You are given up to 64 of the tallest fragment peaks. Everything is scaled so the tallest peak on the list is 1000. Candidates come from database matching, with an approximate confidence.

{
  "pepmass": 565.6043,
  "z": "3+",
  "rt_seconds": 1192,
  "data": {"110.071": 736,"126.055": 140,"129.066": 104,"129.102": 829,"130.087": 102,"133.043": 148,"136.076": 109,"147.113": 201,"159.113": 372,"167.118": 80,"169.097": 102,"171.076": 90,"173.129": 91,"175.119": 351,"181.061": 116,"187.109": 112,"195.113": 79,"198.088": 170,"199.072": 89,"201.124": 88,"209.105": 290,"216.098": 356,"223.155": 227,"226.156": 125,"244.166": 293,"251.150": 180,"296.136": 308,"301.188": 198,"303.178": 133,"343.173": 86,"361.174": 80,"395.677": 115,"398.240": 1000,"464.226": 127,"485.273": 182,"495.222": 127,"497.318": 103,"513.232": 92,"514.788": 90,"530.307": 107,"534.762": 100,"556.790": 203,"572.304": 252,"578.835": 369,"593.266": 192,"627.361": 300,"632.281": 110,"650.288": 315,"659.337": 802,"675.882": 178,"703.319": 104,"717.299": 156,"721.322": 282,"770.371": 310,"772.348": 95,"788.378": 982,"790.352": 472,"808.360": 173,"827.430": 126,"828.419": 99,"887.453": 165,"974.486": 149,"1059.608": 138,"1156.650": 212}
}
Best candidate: AHSPAEGASVESSSPGPK
Match confidence: 0.99
Mods: none
Cleavages seen: 15 of 17
Protein match: Folliculin (FLCN, Q8NFG4)
Position in protein: 60-77
Protein's organism: Homo sapiens
Order taken from the database: A1-H2, P4-A5
Labelled peaks:
y4	398.24
y8	788.38
y1-H2O	129.10
y7	659.34
immonium H	110.07
b9-H2O	790.35
internal-SV-CO	159.11
internal-GAS	216.10
b7	650.29
y8-H2O	770.37
b3	296.14
y2	244.17
b2	209.11
b8	721.32
y6	572.30
y1	147.11
y3	301.19
b6	593.27
y5	485.27
b9	808.36
internal-GAS-H2O	198.09
y9	887.45
y10	974.49
b5	464.23
y2-H2O	226.16
b9-H2O 2+	395.68
internal-SV	187.11
b7-H2O	632.28
internal-GA	129.07
b8-H2O	703.32
y1-NH3	130.09
internal-PA	169.10
internal-PAEGAS	513.23

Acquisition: The sample analysed here came from Homo sapiens. Recorded for this sample: strain: U2OS; material: cells; genotype: TMEM55B wild type-GFP expression (adenovirus); treatment: sodium arsenite; dose: 300 µM; time: 2 h; extract: GFP pull-down, gel band, chymotrypsin digest. Fragmentation was carried out by HCD, with Orbitrap Fusion Lumos as the instrument.